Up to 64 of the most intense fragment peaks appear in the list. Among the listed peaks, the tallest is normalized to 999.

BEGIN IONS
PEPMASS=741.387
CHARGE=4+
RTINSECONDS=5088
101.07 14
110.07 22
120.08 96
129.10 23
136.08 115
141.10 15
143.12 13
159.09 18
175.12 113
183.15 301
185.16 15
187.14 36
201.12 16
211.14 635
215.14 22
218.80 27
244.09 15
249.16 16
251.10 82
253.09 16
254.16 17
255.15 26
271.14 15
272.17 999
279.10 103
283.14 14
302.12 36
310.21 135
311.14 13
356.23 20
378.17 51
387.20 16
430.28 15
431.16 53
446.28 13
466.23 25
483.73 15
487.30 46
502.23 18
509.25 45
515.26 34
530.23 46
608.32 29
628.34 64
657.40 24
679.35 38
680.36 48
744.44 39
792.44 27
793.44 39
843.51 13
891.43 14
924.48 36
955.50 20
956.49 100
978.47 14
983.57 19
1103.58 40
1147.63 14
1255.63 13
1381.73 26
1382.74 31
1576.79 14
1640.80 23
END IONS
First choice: NSTEC[Carbamidomethyl]TLILTEGDSAK[GG]TLAVSGLGVVGR (possible)
Annotation: y1+ (175.12), y5+ (487.30), y8+ (744.44), y7+ (657.40), y4+ (430.28), y9+ (843.51)
Likely interfering peptide: DYVFYLAVGNYR, charge 2, m/z 740.37; its peaks: b2+ (279.10), b3+ (378.17), y4+ (509.25), y5+ (608.32), y6+ (679.35), y7+ (792.44), y8+ (955.50)

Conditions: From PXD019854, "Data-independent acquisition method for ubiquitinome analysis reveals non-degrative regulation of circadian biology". The sample was prepared from Homo sapiens. Lysis in SDC buffer, reduction/alkylation, trypsin/LysC digestion; basic reversed-phase fractionation into 96 fractions concatenated into pools; K-ε-GG antibody diGly enrichment; nanoLC (50 cm C18) on Q Exactive HF-X, DDA Top12 HCD for library. Sample details: strain: U2OS; material: cells; treatment: MG132 (proteasome inhibitor); dose: 10 µM; time: 4 h; medium: DMEM with 10% fetal bovine serum; extract: diGly (K-ε-GG) antibody enrichment; fraction: pool P2. Digestion: trypsin. Frag. method: HCD.